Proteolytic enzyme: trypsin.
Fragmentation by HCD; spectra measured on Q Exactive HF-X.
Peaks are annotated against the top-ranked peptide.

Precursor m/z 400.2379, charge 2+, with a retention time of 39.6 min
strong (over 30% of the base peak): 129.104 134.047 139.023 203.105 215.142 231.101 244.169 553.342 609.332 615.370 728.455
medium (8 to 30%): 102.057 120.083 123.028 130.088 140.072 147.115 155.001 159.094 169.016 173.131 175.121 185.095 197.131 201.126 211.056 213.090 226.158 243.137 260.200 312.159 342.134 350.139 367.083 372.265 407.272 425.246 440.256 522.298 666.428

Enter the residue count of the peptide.
7 residues.

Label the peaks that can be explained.
| m/z | ion |
|---|---|
| 134.047 | y1 |
| 226.158 | b2 |
| 440.256 | b4 |
| 553.342 | b5 |
| 666.428 | b6 |

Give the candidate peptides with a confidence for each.
KPVDLID, probability 0.95

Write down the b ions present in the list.
b2, b4, b5 and b6.

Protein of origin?
Fructose-specific PTS transporter subunit EIIC (RAK27_05935, A0AAW9K4L0, Carnobacterium maltaromaticum), residues 623 to 629.

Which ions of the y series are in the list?
y1.

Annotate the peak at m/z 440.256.
m/z: 440.256 | Ion: b4 | Description: the first 4 residues (KPVD), charge 1+